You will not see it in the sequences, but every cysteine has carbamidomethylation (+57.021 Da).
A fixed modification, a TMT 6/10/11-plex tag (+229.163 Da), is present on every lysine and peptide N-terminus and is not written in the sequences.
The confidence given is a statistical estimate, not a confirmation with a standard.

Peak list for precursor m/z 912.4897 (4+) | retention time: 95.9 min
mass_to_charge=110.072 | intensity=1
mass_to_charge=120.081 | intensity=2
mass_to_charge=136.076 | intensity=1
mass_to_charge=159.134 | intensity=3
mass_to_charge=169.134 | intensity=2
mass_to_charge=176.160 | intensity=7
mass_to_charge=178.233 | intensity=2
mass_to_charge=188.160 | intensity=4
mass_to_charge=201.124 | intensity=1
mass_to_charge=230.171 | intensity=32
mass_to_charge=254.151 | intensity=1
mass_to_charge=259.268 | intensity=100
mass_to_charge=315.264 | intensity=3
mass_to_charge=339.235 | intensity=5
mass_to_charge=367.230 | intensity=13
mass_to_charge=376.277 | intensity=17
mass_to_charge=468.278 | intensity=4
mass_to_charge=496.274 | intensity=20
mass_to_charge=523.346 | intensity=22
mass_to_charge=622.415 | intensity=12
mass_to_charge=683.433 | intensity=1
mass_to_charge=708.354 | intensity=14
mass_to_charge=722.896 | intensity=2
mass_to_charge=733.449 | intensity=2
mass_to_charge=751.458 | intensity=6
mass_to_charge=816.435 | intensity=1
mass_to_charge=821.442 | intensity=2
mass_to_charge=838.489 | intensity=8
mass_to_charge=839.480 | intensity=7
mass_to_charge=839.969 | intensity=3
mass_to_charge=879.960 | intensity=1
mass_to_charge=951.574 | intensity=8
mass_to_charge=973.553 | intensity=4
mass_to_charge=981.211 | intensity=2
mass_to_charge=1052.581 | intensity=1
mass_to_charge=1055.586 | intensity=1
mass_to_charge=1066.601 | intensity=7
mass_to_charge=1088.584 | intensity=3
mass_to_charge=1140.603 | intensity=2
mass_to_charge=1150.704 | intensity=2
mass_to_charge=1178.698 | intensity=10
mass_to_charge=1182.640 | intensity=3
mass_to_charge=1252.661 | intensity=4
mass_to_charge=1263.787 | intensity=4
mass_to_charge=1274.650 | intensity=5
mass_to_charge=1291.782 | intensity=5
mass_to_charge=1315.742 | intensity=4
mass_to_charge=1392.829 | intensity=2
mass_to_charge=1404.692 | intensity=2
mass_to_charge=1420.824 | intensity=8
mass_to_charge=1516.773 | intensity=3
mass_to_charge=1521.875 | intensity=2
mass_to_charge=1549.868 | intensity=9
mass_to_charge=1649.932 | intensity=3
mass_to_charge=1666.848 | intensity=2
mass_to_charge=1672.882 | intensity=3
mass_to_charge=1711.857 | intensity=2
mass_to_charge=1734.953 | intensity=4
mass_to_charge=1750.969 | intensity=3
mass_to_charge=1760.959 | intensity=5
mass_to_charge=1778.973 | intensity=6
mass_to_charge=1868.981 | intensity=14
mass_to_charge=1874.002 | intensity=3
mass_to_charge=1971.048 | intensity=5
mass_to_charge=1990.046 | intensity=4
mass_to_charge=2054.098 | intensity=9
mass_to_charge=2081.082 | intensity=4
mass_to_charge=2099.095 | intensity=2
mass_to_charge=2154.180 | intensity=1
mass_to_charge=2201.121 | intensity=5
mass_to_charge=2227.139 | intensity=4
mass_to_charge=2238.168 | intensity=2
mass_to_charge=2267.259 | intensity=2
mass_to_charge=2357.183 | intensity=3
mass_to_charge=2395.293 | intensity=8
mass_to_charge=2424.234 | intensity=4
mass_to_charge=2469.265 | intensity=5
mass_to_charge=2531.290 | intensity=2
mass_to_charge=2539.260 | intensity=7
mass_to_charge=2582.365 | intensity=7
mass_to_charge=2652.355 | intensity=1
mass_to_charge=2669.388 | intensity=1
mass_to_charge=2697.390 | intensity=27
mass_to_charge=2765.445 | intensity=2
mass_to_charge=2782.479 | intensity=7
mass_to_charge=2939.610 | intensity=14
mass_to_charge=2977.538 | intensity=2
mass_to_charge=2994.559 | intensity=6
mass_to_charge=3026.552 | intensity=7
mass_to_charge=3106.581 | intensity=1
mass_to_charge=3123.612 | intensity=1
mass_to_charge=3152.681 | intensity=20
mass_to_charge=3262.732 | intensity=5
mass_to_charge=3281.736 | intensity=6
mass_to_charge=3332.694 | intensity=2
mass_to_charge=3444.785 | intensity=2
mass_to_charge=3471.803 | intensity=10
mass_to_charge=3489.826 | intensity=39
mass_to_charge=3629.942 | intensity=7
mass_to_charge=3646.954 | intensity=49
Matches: {"HEPDLKIEEQTPVGVLEADDLSEVFK with a sodium ion in place of a proton (+21.982 Da) (unlocalised)": "90%"}
Protein match: Spore coat protein B (cotB, P07789); Position in protein: 148-173; Organism: Bacillus subtilis; Precursor neutral mass: 3645.930 Da
Matched peaks:
y(1) +K 376.277
y(2) +F 523.346
y(3) +V 622.415
y(4) +E 751.458
y(5) +S 838.489
y(6) +L 951.574
y(7) +D 1066.601
y(9) +AD 1252.661
y(11) +LE(na) 1516.773
y(15) 1868.981
y(18) +EQT 2227.139
y(20) +IE 2469.265
y(22) +LK 2939.610
b(1) +H 367.230
b(2) +E 496.274
b(4) +PD 708.354
b(5) +L 821.442
b(6) +K 1178.698
b(7) +I 1291.782
b(8) +E 1420.824
b(9) +E 1549.868
b(11) +QT 1778.973
b(17) 2395.293
y(4)-H2O 733.449
y(17)-NH3 2081.082
y(25)-H2O 3262.732
b(11)-H2O 1760.959
b(24)-H2O 3106.581
a(1) 339.235
a(2) 468.278
a(6) 1150.704
a(7) 1263.787
a(8) 1392.829
a(9) 1521.875
a(11) 1750.969
p 3646.954
internal PVG 254.151
internal PDLK 683.433
imm. H 110.072
imm. F 120.081
cleaved tag 230.171

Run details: The sample was taken from Bacillus subtilis PY79. Sample conditions: strain: PY79; material: mature spores; extract: high pH reversed-phase peptide fraction; fraction: 2. Protease for the digest: trypsin. Spectra from Orbitrap Fusion.